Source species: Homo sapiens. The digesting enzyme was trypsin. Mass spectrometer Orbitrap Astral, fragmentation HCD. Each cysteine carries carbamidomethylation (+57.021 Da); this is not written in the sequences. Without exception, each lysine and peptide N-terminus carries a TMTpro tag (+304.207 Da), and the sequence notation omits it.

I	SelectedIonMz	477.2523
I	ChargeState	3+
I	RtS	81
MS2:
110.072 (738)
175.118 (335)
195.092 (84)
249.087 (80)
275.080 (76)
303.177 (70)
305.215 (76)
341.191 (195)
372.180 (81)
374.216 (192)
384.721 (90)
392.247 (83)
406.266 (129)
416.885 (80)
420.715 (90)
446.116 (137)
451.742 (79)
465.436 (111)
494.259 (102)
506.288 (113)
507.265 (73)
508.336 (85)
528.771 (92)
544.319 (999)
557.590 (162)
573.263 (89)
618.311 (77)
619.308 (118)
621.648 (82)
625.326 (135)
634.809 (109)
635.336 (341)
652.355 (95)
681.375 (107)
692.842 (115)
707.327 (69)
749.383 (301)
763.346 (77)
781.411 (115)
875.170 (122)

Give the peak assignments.
110.072: Imm-H, 175.118: y1, 303.177: y2, 305.215: tag ion, 341.191: y6^2+, 374.216: y3, 392.247: b1, 506.288: b2, 528.771: b7^2+, 544.319: y5, 618.311: b3-NH3, 619.308: b9-H2O^2+, 635.336: b3, 681.375: y6, 749.383: b4

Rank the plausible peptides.
SNENHGIAQR
Assignment confidence: 0.99